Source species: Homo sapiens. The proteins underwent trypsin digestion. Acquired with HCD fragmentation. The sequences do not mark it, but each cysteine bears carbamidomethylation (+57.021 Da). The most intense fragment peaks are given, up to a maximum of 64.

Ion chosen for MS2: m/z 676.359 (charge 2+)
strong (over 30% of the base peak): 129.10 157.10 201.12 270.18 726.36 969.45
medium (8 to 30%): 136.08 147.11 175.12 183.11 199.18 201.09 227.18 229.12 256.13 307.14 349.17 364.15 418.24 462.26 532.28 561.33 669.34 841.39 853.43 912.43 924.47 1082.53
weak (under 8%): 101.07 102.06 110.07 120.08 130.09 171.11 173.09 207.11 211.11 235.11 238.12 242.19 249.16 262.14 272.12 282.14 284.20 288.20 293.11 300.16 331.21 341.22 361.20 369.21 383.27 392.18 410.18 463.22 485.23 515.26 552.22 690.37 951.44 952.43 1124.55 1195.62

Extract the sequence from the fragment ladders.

Precursor (2+) at m/z 676.359: neutral mass 1350.703 Da.

Take water plus a proton (19.018) as the start and read the y series from the C-terminus:
y1 175.12: +156.10 = R
y ion 331.21: +156.09 = a gap consistent with R, or G + V
y ion 418.24: +87.03 = S
y ion 532.28: +114.04 = N
y ion 669.34: +137.06 = H
y ion 726.36: +57.02 = G
y ion 841.39: +115.03 = D
y ion 912.43: +71.04 = A
y ion 969.45: +57.02 = G
y ion 1082.53: +113.08 = L/I
y ion 1195.62: +113.09 = L/I
Last y -> MH+ (whole peptide): 156.09 = a gap consistent with R, or G + V

Here is the b series, read from the N-terminus and starting from a proton (1.007):
b ion 157.10: +156.09 = a gap consistent with R, or G + V
b ion 270.18: +113.08 = L/I
b ion 383.27: +113.09 = L/I

These singly charged ions give only part of the sequence: [156.09]LLGADGHNS[156.09]R. Leu and Ile weigh the same, so both are written L.

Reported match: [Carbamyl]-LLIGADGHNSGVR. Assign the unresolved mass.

156.09: [Carbamyl]-L, 156.090 by calculation
156.09: GV, 156.090 by calculation
Total: 1350.700 Da calculated, 1350.703 Da from the precursor.

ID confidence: 99%
Annotated peaks:
ion	m/z
imm(H)	110.07
a1	129.10
b1	157.10
internal IG	171.11
y1	175.12
internal LI-CO	199.18
internal LI	227.18
a2	242.19
b2	270.18
internal LIG	284.20
y3	331.21
b3	383.27
y4	418.24
y10++	485.23
y5-NH3	515.26
y5	532.28
y6	669.34
y7	726.36
y8	841.39
y9	912.43
y10-H2O	951.44
y10-NH3	952.43
y10	969.45
y11	1082.53
y12	1195.62